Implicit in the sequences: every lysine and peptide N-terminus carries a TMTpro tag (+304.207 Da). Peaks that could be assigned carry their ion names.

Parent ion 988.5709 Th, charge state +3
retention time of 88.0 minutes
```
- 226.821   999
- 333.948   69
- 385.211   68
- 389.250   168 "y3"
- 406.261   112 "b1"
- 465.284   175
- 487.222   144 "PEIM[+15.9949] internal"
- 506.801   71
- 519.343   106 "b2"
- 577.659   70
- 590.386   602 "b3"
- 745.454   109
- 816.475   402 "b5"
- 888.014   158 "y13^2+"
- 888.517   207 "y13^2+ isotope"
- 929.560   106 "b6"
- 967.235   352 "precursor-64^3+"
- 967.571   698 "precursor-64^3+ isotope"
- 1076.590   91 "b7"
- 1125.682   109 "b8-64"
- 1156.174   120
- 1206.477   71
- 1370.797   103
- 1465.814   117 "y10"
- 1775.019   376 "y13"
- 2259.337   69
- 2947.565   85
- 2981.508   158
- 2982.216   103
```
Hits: {"TLAPEIM[+15.9949]IPLVATDKELDTLR": "90%"}
PTMs: oxidation on M7 | Backbone bonds with an ion: 9 of 20 | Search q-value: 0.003 | Protein: Pyruvate, phosphate dikinase (ppdK, Q6MNT6) | Location: 724-744 | Species: Bdellovibrio bacteriovorus

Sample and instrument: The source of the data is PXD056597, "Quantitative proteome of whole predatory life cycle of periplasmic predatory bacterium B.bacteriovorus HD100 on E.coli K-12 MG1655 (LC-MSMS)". Biological source: Bdellovibrio bacteriovorus HD100. Recorded for this sample: strain: HD100 and K-12 MG1655; material: cell pellet; genotype: wild type; medium: Ca/HEPES buffer. Enzyme: trypsin. What were the spectra measured on? Orbitrap Fusion Lumos.